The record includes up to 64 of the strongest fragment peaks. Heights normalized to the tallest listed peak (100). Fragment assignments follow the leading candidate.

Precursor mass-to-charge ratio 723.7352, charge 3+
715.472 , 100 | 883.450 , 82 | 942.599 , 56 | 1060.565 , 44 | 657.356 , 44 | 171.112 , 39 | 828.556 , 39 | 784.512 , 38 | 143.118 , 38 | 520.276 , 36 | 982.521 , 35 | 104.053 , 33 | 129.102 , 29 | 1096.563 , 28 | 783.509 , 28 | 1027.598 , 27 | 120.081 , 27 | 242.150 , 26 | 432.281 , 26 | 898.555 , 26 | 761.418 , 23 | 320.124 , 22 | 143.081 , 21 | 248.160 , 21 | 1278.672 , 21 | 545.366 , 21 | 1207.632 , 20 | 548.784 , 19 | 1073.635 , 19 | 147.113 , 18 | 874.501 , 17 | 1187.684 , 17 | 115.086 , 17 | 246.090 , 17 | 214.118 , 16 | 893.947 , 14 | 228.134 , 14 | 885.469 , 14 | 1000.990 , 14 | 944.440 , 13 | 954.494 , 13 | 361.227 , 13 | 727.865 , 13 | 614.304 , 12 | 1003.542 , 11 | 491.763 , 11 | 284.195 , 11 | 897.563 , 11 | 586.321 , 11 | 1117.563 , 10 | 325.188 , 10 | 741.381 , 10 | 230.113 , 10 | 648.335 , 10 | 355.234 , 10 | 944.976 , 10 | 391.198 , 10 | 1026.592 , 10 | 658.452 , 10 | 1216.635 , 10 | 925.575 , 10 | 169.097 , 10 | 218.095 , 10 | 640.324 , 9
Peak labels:
m/z 715.472: y7
m/z 883.450: b9
m/z 942.599: y9
m/z 657.356: b7
m/z 171.112: LG internal
m/z 828.556: y8
m/z 143.118: LG-CO internal
m/z 982.521: b10
m/z 104.053: imm. M
m/z 129.102: y1-H2O
m/z 1096.563: b11
m/z 432.281: y4
m/z 143.081: b2
m/z 248.160: y2
m/z 545.366: y5
m/z 548.784: b11²⁺
m/z 1073.635: y10
m/z 147.113: y1
m/z 1187.684: y11
m/z 115.086: a2
m/z 246.090: NM internal
m/z 214.118: VN internal
m/z 228.134: NL internal
m/z 727.865: b14²⁺
m/z 614.304: b12²⁺
m/z 1003.542: b20-NH3²⁺
m/z 491.763: b10²⁺
m/z 284.195: LGL internal
m/z 586.321: b6
m/z 325.188: b4-H2O
m/z 230.113: b3
m/z 355.234: GLIA internal
m/z 658.452: y6
m/z 925.575: y9-NH3
m/z 169.097: AP internal
m/z 218.095: NM-CO internal
m/z 640.324: b7-NH3
Best hit: AASIKDAPEVNMNLGLIALTK
Confidence: 99%
Modified residues: none
Chemical formula: C95H165N25O30S
Calculated monoisotopic mass: 2168.1875 Da
Mass error: -1.7 ppm
Bond coverage: 15 of 20
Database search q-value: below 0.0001
Residues the ladder does not order: I4-D6, P8-E9, A18-L19

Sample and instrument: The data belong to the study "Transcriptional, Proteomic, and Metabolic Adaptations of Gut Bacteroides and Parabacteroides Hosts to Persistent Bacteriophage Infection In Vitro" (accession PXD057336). The protease here was trypsin. Spectra from Orbitrap Exploris 480, fragmentation method HCD.